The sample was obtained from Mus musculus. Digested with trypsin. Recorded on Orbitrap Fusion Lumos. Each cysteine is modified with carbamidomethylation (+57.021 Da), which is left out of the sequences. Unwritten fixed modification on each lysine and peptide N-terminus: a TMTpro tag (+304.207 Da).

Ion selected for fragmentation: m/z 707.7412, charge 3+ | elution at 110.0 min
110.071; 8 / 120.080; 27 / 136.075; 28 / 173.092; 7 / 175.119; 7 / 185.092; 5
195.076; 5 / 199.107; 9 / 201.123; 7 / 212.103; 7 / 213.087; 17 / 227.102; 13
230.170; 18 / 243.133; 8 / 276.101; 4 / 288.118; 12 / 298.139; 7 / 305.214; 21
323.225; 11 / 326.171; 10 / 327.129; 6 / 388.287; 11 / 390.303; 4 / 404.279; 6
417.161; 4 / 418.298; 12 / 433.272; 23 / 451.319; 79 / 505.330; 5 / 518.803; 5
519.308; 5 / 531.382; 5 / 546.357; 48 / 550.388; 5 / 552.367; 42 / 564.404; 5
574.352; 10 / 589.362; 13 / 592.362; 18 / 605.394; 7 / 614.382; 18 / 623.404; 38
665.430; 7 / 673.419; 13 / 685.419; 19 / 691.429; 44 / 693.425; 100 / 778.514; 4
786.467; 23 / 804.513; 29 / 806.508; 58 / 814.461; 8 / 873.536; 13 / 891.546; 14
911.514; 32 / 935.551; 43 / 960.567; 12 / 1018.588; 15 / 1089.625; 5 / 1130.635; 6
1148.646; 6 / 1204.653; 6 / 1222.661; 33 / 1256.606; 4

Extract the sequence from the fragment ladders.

Precursor neutral mass is 2120.202 Da (m/z 707.7412, charge state 3+).

Reading the y ions from the C-terminus, with water plus a proton (19.018) as the start:
y1 451.319: +432.301 = K(+304.21)
y2 552.367: +101.048 = T
y3 623.404: +71.037 = A
y4 786.467: +163.063 = Y
From the final y ion to the whole peptide (MH+): 1334.74 = an unassigned stretch

Reading the b ions from the N-terminus, with a proton (1.007) as the start:
b1 433.272: +432.265 = Q with the terminal +304.21
b2 546.357: +113.085 = L/I
b3 693.425: +147.068 = F
b4 806.508: +113.083 = L/I
b5 935.551: +129.043 = E
b 1222.661: +287.110 = maybe T + W; order not shown

From b 1222.661, y 786.467 and the neutral mass: 113.09 = L/I

Partial sequence: QLFLE<gap 287.110>LYATK. I and L are not distinguished.

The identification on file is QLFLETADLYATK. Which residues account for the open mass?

TAD accounts for the 287.110 gap (calc. 287.112).
Calculated mass 2120.201 Da; observed 2120.202 Da.

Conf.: confident
Fragment ions:
120.080: imm(F)
136.075: imm(Y)
173.092: TA internal
243.133: LE internal
288.118: TAD internal
305.214: cleaved tag
417.161: ETAD internal
433.272: b(1)
451.319: y(1)
546.357: b(2)
552.367: y(2)
605.394: y(3)-H2O
623.404: y(3)
665.430: a(3)
693.425: b(3)
778.514: a(4)
786.467: y(4)
806.508: b(4)
935.551: b(5)
1018.588: b(6)-H2O
1089.625: b(7)-H2O
1204.653: b(8)-H2O
1222.661: b(8)